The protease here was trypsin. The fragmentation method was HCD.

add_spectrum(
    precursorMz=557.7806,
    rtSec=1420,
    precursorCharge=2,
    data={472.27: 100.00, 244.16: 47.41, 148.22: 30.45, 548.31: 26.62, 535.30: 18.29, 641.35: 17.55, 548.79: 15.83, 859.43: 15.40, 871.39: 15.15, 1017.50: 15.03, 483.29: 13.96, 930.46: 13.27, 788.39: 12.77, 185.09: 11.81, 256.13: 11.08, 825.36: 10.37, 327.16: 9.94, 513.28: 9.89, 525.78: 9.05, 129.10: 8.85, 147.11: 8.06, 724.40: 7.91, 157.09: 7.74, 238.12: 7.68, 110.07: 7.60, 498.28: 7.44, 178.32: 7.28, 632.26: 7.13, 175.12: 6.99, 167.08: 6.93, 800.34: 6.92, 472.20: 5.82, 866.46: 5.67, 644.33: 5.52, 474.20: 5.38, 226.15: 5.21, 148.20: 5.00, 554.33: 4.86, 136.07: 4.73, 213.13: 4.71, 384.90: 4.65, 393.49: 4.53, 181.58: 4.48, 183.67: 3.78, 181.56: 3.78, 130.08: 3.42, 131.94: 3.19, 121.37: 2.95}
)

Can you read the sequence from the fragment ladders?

Since the precursor at m/z 557.7806 has charge 2+, its neutral mass is 1113.547 Da.

The y series goes from the C-terminus, and its starting value is water plus a proton (19.018):
y1 147.11: +128.09 = K
y2 244.16: +97.05 = P
y? 483.29: +239.13 = a gap, not read here
y? 554.33: +71.04 = A
y? 641.35: +87.02 = S
y? 788.39: +147.04 = M(+15.99)
y? 859.43: +71.04 = A
y? 930.46: +71.03 = A
y? 1017.50: +87.04 = S
Gap between the last y ion and the whole peptide (MH+): 97.05 = P

The b-ion series, read from the N-terminus, with a start of 1.007 (one proton):
b2 185.09: +184.08 = a gap that fits P + S (order open)
b3 256.13: +71.04 = A
b4 327.16: +71.03 = A
b5 474.20: +147.04 = M(+15.99)
b7 632.26: +158.06 = a gap that fits A + S, or G + T (order open)
b9 800.34: +168.08 = a gap that fits A + P (order open)
b10 871.39: +71.05 = A
Mass difference, last b ion to MH+ minus H2O: 225.15 = a gap that fits K + P (order open)

These singly charged ions give only part of the sequence: PSAAM(ox)SA{168.08}APK.

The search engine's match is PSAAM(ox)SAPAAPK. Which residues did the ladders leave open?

168.08 = PA (calculated 168.090)
Calculated mass 1113.549 Da; observed 1113.547 Da.

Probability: 99%
Matched peaks: y1-H2O 129.10, y1-NH3 130.08, y1 147.11, a2 157.09, b2-H2O 167.08, b2 185.09, y2-H2O 226.15, b3-H2O 238.12, y2 244.16, b3 256.13, b4 327.16, b5 474.20, y5 483.29, precursor-CH4SO 2+ 525.78, y6 554.33, b7 632.26, y7 641.35, y8-CH4SO 724.40, y8 788.39, b9 800.34, y9 859.43, y10-CH4SO 866.46, b10 871.39, y10 930.46, y11 1017.50